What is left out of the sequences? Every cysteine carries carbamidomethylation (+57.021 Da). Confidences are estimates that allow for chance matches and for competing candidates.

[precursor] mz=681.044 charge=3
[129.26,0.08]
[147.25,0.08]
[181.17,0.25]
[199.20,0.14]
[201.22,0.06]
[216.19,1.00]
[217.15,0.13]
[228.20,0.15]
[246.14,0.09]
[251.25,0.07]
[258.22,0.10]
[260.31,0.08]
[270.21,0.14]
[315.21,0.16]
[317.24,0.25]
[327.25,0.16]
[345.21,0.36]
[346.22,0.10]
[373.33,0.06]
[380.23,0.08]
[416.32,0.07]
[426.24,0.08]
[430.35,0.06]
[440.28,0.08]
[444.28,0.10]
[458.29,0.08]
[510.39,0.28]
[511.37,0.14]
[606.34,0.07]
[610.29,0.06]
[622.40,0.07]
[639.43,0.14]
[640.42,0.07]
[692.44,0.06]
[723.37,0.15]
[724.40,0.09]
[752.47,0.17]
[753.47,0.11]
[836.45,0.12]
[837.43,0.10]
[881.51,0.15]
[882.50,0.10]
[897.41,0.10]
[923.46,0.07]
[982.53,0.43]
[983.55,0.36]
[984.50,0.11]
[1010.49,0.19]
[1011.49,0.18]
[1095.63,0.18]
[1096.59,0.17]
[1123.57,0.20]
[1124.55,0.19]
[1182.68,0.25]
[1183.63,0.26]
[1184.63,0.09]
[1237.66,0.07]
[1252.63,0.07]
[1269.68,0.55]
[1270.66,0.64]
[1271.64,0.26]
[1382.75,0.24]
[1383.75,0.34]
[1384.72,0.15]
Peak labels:
147.25 → y_1
260.31 → y_2
373.33 → y_3
510.39 → y_4
639.43 → y_5
752.47 → y_6
881.51 → y_7
982.53 → y_8
1095.63 → y_9
1182.68 → y_10
1269.68 → y_11
1382.75 → y_12
216.19 → b_2
315.21 → b_3
430.35 → b_9++
622.40 → y_5-NH3
1252.63 → y_11-NH3
640.42 → y_5 M+1
882.50 → y_7 M+1
Best hit: SQVSTGVISSLTELEHLIK, 99%
Explained intensity: 38%
Backbone bonds with an ion: 14 of 18
Species: Trichodesmium erythraeum
Neutral mass: 2040.110 Da

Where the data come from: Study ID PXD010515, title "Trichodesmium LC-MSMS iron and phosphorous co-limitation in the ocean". The biological source of the sample is Trichodesmium erythraeum IMS101. The sample: strain: IMS101. The enzyme used for digestion was trypsin. Tandem mass spectra were obtained on Orbitrap Fusion. Fragment m/z values are accurate only to about 0.5.